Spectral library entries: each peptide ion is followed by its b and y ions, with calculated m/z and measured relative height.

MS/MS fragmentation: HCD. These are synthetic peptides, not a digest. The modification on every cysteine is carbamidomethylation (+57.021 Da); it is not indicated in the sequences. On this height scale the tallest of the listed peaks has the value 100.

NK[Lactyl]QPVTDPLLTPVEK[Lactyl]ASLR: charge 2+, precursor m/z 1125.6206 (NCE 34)
175.12   13.85 (y_1)
288.20   2.58 (y_2)
315.17   62.99 (b_2)
375.24   3.67 (y_3)
443.22   37.87 (b_3)
446.27   3.11 (y_4)
646.39   7.95 (y_5)
855.42   2.95 (b_7)
971.55   38.18 (y_8)
1072.60   27.93 (y_9)
1185.68   12.74 (y_10)
1395.82   100.00 (y_12)
1510.85   15.55 (y_13)
1611.90   16.35 (y_14)
1808.02   40.14 (y_16)

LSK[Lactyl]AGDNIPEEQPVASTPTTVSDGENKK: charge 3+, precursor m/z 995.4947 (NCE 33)
147.11   3.77 (y_1)
401.24   3.25 (b_3)
472.28   3.20 (b_4)
575.31   8.40 (y_5)
588.30   3.78 (y_11^2+)
682.34   4.68 (y_13^2+)
758.37   9.30 (b_7)
777.37   9.17 (y_7)
871.45   14.39 (b_8)
977.49   8.05 (y_9)
1057.52   6.94 (y_20^2+)
1175.59   26.39 (y_11)
1355.64   4.96 (b_26^2+)
1363.67   100.00 (y_13)
1434.71   4.06 (y_14)
1630.83   8.41 (y_16)

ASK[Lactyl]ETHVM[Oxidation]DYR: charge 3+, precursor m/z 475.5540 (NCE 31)
159.08   23.51 (b_2)
175.12   9.77 (y_1)
180.10   0.07 (b_3^2+)
300.63   0.06 (y_4^2+)
338.18   100.00 (y_2)
359.19   3.15 (b_3)
413.21   2.47 (b_7^2+)
418.69   12.93 (y_6^2+)
453.21   6.81 (y_3)
469.21   13.76 (y_7^2+)
486.73   0.32 (b_8^2+)
488.24   0.63 (b_4)
533.73   21.97 (y_8^2+)
589.28   0.40 (b_5)
600.24   15.76 (y_4)
633.79   24.99 (y_9^2+)
677.31   27.05 (y_10^2+)
699.31   13.13 (y_5)
726.34   0.65 (b_6)
836.37   6.13 (y_6)
937.42   6.29 (y_7)
972.45   0.07 (b_8)
1066.46   2.58 (y_8)

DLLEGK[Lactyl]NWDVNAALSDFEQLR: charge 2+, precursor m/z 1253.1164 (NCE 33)
175.12   100.00 (y_1)
229.12   56.54 (b_2)
692.37   63.57 (y_5)
894.43   56.64 (y_7)
1007.52   46.17 (y_8)
1078.55   32.91 (y_9)
1263.63   55.47 (y_11)
1362.70   30.64 (y_12)
1477.73   40.62 (y_13)

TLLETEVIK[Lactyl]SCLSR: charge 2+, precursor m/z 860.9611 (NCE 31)
175.12   76.03 (y_1)
215.14   100.00 (b_2)
262.15   14.05 (y_2)
328.22   17.33 (b_3)
457.27   13.57 (b_4)
632.83   45.73 (y_10^2+)
673.85   2.78 (b_11^2+)
687.36   13.90 (b_6)
786.42   15.70 (b_7)
822.41   7.75 (y_6)
935.50   3.23 (y_7)
1346.69   1.37 (b_11)
1546.80   2.07 (b_13)